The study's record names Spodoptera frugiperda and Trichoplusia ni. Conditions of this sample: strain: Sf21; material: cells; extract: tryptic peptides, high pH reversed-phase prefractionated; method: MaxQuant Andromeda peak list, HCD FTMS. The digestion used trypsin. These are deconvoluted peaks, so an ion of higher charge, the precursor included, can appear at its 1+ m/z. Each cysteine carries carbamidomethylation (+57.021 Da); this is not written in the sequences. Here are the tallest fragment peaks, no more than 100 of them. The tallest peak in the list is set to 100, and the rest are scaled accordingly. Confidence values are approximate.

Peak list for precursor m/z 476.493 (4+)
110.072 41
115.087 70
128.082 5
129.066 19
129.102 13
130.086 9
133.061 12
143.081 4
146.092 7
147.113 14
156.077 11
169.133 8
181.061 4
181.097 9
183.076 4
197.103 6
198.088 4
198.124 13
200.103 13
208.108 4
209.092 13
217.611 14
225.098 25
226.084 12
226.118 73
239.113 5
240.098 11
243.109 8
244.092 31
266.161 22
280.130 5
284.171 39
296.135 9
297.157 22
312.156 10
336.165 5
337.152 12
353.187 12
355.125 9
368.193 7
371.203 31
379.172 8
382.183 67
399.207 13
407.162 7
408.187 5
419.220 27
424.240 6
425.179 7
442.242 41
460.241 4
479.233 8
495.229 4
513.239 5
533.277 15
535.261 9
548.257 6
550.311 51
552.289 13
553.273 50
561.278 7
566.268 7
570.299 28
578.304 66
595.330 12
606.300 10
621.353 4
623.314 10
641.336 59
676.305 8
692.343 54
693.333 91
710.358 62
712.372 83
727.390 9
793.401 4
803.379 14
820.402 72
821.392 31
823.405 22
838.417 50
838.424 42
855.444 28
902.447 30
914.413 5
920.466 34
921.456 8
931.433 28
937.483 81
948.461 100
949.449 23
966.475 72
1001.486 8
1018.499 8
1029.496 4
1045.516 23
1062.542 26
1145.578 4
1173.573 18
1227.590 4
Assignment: QNRPVDQQPQAAQASHK, probability 0.99
Modified residues: none; Elemental formula: C78H127N29O27; Calculated mass: 1901.9456 Da; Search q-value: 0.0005; Precursor neutral mass: 1901.943 Da
Explained peaks: b8-H2O 948.461; b6-NH3 693.333; y7 712.372; y9 937.483; int(QP) 226.118; b7-H2O 820.402; b8 966.475; int(AA-CO) 115.087; b3-NH3 382.183; b5-NH3 578.304; b6 710.358; y6 641.336; b6-H2O 692.343; y5-NH3 553.273; b7 838.417; y4 442.242; Imm-H 110.072; y2 284.171; y9-NH3 920.466; y3 371.203; b7-NH3 821.392; int(DQ) 244.092; y5 570.299; b2-H2O 225.098; b9-H2O 1045.516; b8-NH3 949.449; y2-H2O 266.161; int(PQA) 297.157; y8-NH3 823.405; b10-H2O 1173.573; y10²⁺ 533.277; y1 147.113; int(QP-CO) 198.124; b3 399.207; y1-H2O 129.102; int(QA) 200.103; y5-H2O 552.289; b2-NH3 226.084; b5 595.330; int(PVD) 312.156; y1-NH3 130.086; int(ASH) 296.135; b2 243.109; b4-NH3 479.233; int(PQAA) 368.193; int(AA) 143.081; y9-H2O²⁺ 460.241